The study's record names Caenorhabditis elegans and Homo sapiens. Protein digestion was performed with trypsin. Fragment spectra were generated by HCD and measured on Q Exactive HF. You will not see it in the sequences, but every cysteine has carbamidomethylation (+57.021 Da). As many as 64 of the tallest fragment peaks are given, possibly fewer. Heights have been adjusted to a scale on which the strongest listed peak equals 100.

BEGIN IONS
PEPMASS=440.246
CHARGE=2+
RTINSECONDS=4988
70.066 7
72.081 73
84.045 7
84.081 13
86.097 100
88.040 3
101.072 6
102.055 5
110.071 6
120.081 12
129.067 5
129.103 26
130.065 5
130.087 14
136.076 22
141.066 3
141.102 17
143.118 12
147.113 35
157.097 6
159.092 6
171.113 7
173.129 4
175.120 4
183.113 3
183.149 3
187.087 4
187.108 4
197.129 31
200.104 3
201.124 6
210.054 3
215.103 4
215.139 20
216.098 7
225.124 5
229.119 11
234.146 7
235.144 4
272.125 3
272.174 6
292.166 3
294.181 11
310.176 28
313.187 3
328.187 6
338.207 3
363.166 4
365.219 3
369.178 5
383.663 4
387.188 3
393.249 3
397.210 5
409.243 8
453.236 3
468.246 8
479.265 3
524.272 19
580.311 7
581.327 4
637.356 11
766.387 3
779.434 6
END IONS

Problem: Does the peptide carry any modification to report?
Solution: No.

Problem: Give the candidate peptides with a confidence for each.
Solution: ELLDVYK [99%]

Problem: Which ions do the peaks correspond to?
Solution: {"72.081": "imm V", "84.045": "imm E-H2O", "84.081": "imm K-NH3", "86.097": "imm L/I", "88.040": "imm D", "102.055": "a1", "129.103": "y1-H2O", "130.087": "y1-NH3", "136.076": "imm Y", "147.113": "y1", "187.108": "internal DV-CO", "201.124": "internal LD-CO", "215.103": "internal DV", "215.139": "a2", "225.124": "b2-H2O", "229.119": "internal LD", "292.166": "y2-H2O", "310.176": "y2", "328.187": "internal LDV", "338.207": "b3-H2O", "409.243": "y3", "453.236": "b4-H2O", "524.272": "y4", "637.356": "y5"}

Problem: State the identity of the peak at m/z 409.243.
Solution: The signal at m/z 409.243 corresponds to y3, namely the last 3 residues (VYK), charge 1+.

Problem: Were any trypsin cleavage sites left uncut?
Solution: The peptide contains none.

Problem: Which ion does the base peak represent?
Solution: The signal at m/z 86.097 corresponds to imm L/I, namely the immonium ion of leucine or isoleucine.